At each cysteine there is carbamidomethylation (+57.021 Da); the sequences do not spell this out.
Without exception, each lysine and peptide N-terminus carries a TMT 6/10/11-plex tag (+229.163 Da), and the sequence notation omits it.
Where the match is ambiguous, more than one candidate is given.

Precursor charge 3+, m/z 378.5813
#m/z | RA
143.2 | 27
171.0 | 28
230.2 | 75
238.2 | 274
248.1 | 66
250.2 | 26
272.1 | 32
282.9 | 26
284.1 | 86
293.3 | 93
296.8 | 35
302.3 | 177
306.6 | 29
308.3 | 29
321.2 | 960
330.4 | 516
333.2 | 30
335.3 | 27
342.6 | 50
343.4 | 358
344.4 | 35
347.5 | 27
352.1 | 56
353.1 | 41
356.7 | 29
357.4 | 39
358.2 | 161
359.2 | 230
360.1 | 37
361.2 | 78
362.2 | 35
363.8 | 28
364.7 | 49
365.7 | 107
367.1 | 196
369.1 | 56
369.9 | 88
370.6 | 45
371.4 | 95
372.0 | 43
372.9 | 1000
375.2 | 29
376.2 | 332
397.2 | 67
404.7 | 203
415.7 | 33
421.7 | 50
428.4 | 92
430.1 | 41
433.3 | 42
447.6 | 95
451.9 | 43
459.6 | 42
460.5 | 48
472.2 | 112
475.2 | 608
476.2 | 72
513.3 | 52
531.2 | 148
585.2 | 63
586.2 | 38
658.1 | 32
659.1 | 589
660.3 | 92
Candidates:
1) TSGALVK [outside chance, 35%]
Measured neutral mass: 1132.722 Da
Peak identities:
- 376.2: y1
- 358.2: y1-H2O
- 321.2: b5-H2O++
- 238.2: y2++ or b3++
- 330.4: y4++ or b5++
- 359.2: y1-NH3 or y5++
- 475.2: y2 or b3
- 659.1: b5 or y4
- 372.9: precursor-H2O+++

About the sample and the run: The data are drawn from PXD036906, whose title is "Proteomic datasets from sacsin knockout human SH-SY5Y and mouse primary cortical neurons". The origin of the sample is Mus musculus. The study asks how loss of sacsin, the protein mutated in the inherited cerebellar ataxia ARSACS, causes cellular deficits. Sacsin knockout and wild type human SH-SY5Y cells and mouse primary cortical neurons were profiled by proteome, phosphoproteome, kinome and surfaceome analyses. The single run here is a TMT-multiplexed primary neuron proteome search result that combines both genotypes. Digestion was done with trypsin. Frag. method: CID. Expect fragment mass errors of up to 0.5 m/z.